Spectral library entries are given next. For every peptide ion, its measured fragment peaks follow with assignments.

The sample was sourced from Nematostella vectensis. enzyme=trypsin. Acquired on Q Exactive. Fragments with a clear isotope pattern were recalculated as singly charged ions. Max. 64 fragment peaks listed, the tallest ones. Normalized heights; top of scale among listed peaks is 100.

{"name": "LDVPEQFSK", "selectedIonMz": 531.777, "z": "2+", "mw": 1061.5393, "peak_mz": [73.794,74.061,84.045,84.081,86.097,87.056,101.071,102.055,104.053,110.072,120.081,129.066,129.102,130.086,131.118,136.076,141.102,147.113,157.134,159.077,169.097,171.076,173.129,175.119,183.113,185.165,187.143,197.128,199.180,201.123,207.112,213.159,215.139,225.124,227.103,227.176,229.118,235.144,240.135,242.150,243.134,258.144,275.172,282.182,288.204,328.186,338.186,355.160,388.256,406.198,410.242,487.765,488.250,501.309,509.269,556.345,635.323,655.416,659.412,735.366,819.475,822.473,834.440,875.447], "RelativeIntensity": [2.9,5.6,7.5,22.3,100.0,4.0,4.5,7.1,3.5,21.4,14.5,1.8,23.8,5.8,5.4,15.1,1.7,8.7,2.2,3.3,2.9,2.6,1.7,8.9,4.8,3.8,2.0,2.6,5.4,12.5,2.9,4.3,13.8,2.2,2.7,2.3,20.0,3.0,1.7,6.8,11.9,3.3,2.3,2.0,2.0,1.6,1.8,3.9,1.6,2.6,1.6,1.6,2.4,1.6,1.8,15.0,1.8,1.7,1.6,32.5,3.3,4.3,9.4,3.7], "annotation": ["","","Imm-E-H2O","Imm-K-NH3","Imm-L/I","","Imm-Q","Imm-E","","","Imm-F","","y1-H2O","y1-NH3","","","","y1","","","","","","","","","","internal VP","","a2","","","","","internal PE","","b2","","","","","","","","","b3","","internal PEQ","","","","","","","y4","","","","","y6","","","y7",""]}
Certainty: strong

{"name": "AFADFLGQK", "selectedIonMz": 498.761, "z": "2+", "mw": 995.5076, "peak_mz": [70.066,71.086,72.081,74.061,84.045,84.081,85.102,86.097,97.931,101.071,110.072,111.044,120.081,129.055,129.103,130.086,136.076,147.113,159.092,166.061,175.119,186.088,187.072,191.118,216.098,219.113,223.156,244.137,246.181,251.150,257.161,258.144,275.172,290.149,294.155,315.169,332.192,334.139,341.218,376.186,419.273,445.275,447.225,487.267,489.302,521.276,536.302,537.305,587.392,592.348,635.371,636.369,699.472,700.476,701.485,707.370,778.409,838.538,951.625,994.630], "RelativeIntensity": [7.7,1.2,15.4,3.5,4.3,13.2,1.0,39.0,1.4,3.3,18.9,1.5,100.0,1.3,16.5,8.8,3.9,21.1,1.7,1.1,3.5,1.6,1.1,88.6,1.1,30.0,1.4,1.5,4.7,9.7,1.5,3.4,3.1,1.4,8.1,1.8,16.6,8.0,2.6,1.4,4.4,5.7,1.2,6.1,1.4,1.0,1.7,2.8,1.1,13.5,1.4,3.4,1.1,3.3,7.8,13.3,35.0,20.1,9.7,6.6], "annotation": ["","","","","Imm-Q-NH3","Imm-K-NH3","","Imm-L/I","","Imm-Q","","","Imm-F","","y1-H2O","y1-NH3","","y1","","","","internal GQ","internal AD","a2","","b2","","","","","y2-H2O","y2-NH3","y2","b3","","y3-NH3","y3","internal FAD","","internal DFL","","y4","internal ADFL","","","","","","","y5","","","","","","y6","y7","","",""]}
Certainty: very strong

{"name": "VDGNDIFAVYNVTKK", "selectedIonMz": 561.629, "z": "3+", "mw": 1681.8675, "peak_mz": [117.103,120.081,129.066,129.102,130.065,130.087,132.081,136.076,143.118,147.113,159.092,169.098,173.056,175.119,187.088,187.107,188.070,191.118,201.123,203.103,215.102,230.150,243.079,246.125,260.106,260.197,274.119,275.209,287.099,351.202,355.161,376.256,402.125,466.230,470.190,532.324,533.328,579.315,589.369,600.336,620.302,649.827,706.366,749.418,752.431,792.401,792.913,808.408,820.417,821.430,851.494,861.382,862.509,890.479,922.530,923.547,946.469,974.457,1021.505,1069.604,1120.557,1126.588,1372.714,1468.778], "RelativeIntensity": [12.5,65.4,7.1,41.4,7.0,22.2,11.1,41.8,11.3,22.7,16.0,18.4,7.0,17.1,12.8,20.7,11.4,9.4,11.3,8.1,17.1,8.2,7.4,32.5,27.4,8.1,19.9,7.5,26.4,8.2,8.9,9.2,31.8,11.4,8.9,10.0,10.5,12.1,12.5,12.3,14.6,6.9,8.7,25.0,36.0,8.0,7.7,9.3,9.3,11.7,22.1,10.2,23.0,11.5,31.7,12.1,7.3,11.3,18.1,83.1,100.0,32.1,11.3,9.4], "annotation": ["","Imm-F","","y1-H2O","","y1-NH3","","Imm-Y","","y1","","","","","","a2","","","","","b2","","","","","","","y2","internal DGN","","","y3","internal DGND","","","","","","y5","","","","","","y6","y14++","","","","","y7","","","","y8","","","","","y9","","","","y13"]}
Certainty: very strong

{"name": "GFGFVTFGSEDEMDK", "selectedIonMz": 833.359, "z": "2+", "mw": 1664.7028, "peak_mz": [120.081,129.102,130.086,136.075,147.113,159.092,175.119,177.102,183.148,187.108,201.122,202.082,205.098,219.149,249.123,259.144,262.118,262.141,274.103,307.144,316.165,361.184,364.164,373.171,381.191,393.181,405.212,409.187,429.144,461.250,463.234,480.260,522.223,574.333,629.369,637.251,657.820,672.365,760.415,809.423,816.418,818.402,853.327,905.467,910.345,936.516,946.495,947.481,963.525,965.474,986.067,1007.519,1048.536,1057.415,1066.520,1075.538,1138.541,1158.464,1177.655,1195.567,1239.544,1257.530,1351.662,1462.633], "RelativeIntensity": [59.4,19.9,4.7,7.9,14.8,28.6,20.1,34.4,12.9,14.3,5.0,6.4,28.8,5.1,5.1,8.4,45.0,4.5,6.7,8.7,5.7,6.1,5.9,6.5,27.1,5.1,12.9,20.4,6.2,16.7,8.9,14.4,5.5,4.5,22.8,14.6,4.5,18.6,16.0,4.4,19.3,7.2,10.9,7.2,53.9,7.2,5.6,4.9,4.6,7.8,6.3,6.0,4.3,47.6,17.1,7.5,4.7,100.0,4.7,19.0,5.6,38.9,5.3,5.2], "annotation": ["Imm-F","y1-H2O","y1-NH3","","y1","","","a2","","","internal VT","","b2","","internal TF","","b3","y2","internal GSE","","","","","","a4","y3","internal GFVT","b4","","","","","y4","","","y5","","","","","","","y7","","y8","","","","","","","","","y9","","","","y10","","","","y11","",""]}
Certainty: very strong

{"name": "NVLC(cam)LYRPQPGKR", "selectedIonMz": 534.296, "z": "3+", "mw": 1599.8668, "peak_mz": [113.071,120.081,127.087,129.102,130.086,136.076,141.102,145.097,147.113,155.082,159.092,161.074,169.097,173.092,175.119,183.113,183.149,186.124,201.123,214.119,221.128,229.118,232.111,248.161,260.107,274.121,327.202,486.183,526.293,594.323,603.869,629.328,682.396,701.844,705.357,742.379,748.907,749.419,776.394,793.384,808.514,822.372,837.466,838.499,841.445,847.429,918.467,940.520,1001.565,1066.503,1068.605,1114.648,1116.555,1193.624,1213.652,1247.656,1265.662,1274.677,1339.590,1370.736,1387.761,1402.680,1496.802,1598.780], "RelativeIntensity": [3.8,8.9,11.8,41.4,6.7,9.6,7.3,3.9,10.3,5.0,3.2,3.6,6.5,3.0,12.2,2.4,2.9,31.4,42.0,10.6,3.1,9.0,6.6,4.3,4.5,2.1,2.4,7.8,2.3,7.5,2.1,2.5,3.4,2.2,2.5,2.1,15.1,8.7,2.4,5.3,4.1,3.0,3.8,2.8,11.3,4.3,2.9,4.5,10.8,6.0,9.5,15.1,3.0,13.2,3.6,8.1,30.7,48.9,3.9,5.3,100.0,3.7,4.6,6.8], "annotation": ["","","internal PG-CO","","","Imm-Y","","","","internal PG","","","","","y1","","","a2","","b2","","","","","","internal LC(cam)","b3","","","","","y10-NH3++","y6","","","","","","","","","","","y7","","","","","y8","","","y9","","","","","","y10","","y11-NH3","y11","","",""]}
Certainty: very strong